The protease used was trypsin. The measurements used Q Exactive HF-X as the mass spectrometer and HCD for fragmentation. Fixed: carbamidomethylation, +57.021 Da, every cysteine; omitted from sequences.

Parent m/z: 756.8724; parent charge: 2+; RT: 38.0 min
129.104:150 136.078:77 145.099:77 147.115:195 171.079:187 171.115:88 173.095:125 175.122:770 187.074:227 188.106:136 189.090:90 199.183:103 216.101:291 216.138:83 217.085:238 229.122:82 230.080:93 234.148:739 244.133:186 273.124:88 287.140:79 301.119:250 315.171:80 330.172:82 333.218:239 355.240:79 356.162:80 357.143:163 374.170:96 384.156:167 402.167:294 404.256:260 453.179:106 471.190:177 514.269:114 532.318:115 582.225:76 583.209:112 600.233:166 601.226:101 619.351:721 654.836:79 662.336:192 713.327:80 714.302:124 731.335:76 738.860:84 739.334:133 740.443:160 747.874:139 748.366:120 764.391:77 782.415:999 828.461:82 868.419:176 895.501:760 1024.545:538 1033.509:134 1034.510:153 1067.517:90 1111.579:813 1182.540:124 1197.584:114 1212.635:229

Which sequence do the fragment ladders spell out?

Precursor record: m/z 756.8724 | charge 2+ | neutral mass 1511.730 Da.

The y ladder begins at 19.018 (water plus a proton) and is read from the C-terminus:
y1 147.115: +128.097 = K
y2 234.148: +87.033 = S
y3 333.218: +99.070 = V
y4 404.256: +71.038 = A
y5 532.318: +128.062 = Q
y6 619.351: +87.033 = S
y7 782.415: +163.064 = Y
y8 895.501: +113.086 = L/I
y9 1024.545: +129.044 = E
y10 1111.579: +87.034 = S
y11 1212.635: +101.056 = T
MH+ - last y ion: 300.10 = possibly H + Y, or N + W

From the N-terminus, the b series, with one proton (1.007) as its origin:
b 187.074: +186.067 = possibly W, or A + D, or E + G
b 301.119: +114.045 = N
b 402.167: +101.048 = T
b 731.335: +329.168 = residues not identified by this step

Sequence with mass gaps: [186.067]NTSELYSQAVSK. L is written for L/I.

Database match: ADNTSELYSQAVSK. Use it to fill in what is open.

186.067: AD, 186.064 by calculation
Its calculated mass is 1511.710 Da, and the precursor gives 1511.730.

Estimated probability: 0.99
Fragment annotation: 129.10 [y1-H2O] | 136.08 [imm(Y)] | 147.12 [y1] | 171.08 [int TS-H2O] | 171.12 [int AV] | 187.07 [b2] | 188.11 [int NT-CO] | 189.09 [int TS] | 216.10 [int NT] | 216.14 [y2-H2O] | 217.09 [int SE] | 230.08 [int DN] | 234.15 [y2] | 273.12 [a3] | 287.14 [int SQA] | 301.12 [b3] | 330.17 [int SEL] | 333.22 [y3] | 374.17 [a4] | 384.16 [b4-H2O] | 402.17 [b4] | 404.26 [y4] | 471.19 [b5-H2O] | 532.32 [y5] | 600.23 [b6-H2O] | 619.35 [y6] | 654.84 [y12-H2O^2] | 713.33 [b7-H2O] | 714.30 [b7-NH3] | 731.34 [b7] | 747.87 [prec-H2O^2] | 748.37 [prec-NH3^2] | 782.42 [y7] | 895.50 [y8] | 1024.55 [y9] | 1111.58 [y10] | 1212.64 [y11]